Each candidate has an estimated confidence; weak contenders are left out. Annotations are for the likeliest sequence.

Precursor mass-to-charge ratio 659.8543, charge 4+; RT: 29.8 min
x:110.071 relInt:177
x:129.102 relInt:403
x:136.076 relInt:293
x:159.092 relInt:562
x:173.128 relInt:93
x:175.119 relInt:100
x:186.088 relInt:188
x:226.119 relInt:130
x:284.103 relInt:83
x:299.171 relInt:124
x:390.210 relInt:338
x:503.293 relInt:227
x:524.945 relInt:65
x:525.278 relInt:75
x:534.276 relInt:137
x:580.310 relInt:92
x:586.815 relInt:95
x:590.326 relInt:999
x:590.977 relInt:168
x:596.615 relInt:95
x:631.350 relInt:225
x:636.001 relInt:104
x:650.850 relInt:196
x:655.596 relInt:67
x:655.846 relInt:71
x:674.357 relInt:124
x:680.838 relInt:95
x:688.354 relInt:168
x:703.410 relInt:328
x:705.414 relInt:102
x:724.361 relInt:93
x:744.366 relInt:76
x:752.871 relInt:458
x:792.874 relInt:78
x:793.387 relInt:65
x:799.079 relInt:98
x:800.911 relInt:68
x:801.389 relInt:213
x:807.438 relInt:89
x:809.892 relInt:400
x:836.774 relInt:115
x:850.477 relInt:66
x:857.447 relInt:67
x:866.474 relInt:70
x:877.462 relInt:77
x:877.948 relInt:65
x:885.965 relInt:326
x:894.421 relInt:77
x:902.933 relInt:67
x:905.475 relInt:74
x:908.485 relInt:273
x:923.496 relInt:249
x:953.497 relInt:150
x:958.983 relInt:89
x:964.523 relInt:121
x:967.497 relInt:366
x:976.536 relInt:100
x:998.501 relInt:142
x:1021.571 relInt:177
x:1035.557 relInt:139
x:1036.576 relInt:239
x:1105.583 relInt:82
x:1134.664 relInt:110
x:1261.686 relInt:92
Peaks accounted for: 110.071 [Imm-H]; 136.076 [Imm-Y]; 175.119 [y1]; 226.119 [int. PQ]; 299.171 [int. QLG]; 390.210 [y3]; 503.293 [y4]; 534.276 [b14^3+]; 590.326 [y5]; 590.977 [b16^3+]; 631.350 [y11^2+]; 655.596 [precursor-NH3^4+]; 655.846 [precursor-NH3^4+ isotope]; 688.354 [b12^2+]; 703.410 [y6]; 799.079 [y21^3+]; 800.911 [b14^2+]; 836.774 [y22^3+]; 857.447 [b15^2+]; 866.474 [y7]; 885.965 [b16^2+]; 905.475 [y15^2+]; 923.496 [y8]; 958.983 [b17-NH3^2+]; 967.497 [b17^2+]; 998.501 [y17^2+]; 1036.576 [y9]; 1261.686 [y11]
Potential peptides:
#1 KLDVGKGEYTFHPQLGYISLSQR | 99%
Elemental formula: C120H186N32O35
Matched intensity: 51%
Bond coverage: 13 of 22
From protein: Gliding motility protein SprA N-terminal domain-containing protein (Celly_1877, F0RCK3)
Position in protein: 440-462
Organism: Cellulophaga lytica
Precursor neutral mass: 2635.388 Da

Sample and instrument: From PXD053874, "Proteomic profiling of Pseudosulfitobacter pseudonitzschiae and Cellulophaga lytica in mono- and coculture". The study's record names Cellulophaga lytica and Pseudosulfitobacter pseudonitzschiae. Recorded for this sample: material: cells from agar colonies; medium: RMAR agar (1.2% agar). The protein sample was treated with trypsin for digestion. Data were collected with HCD fragmentation on Orbitrap Exploris 480.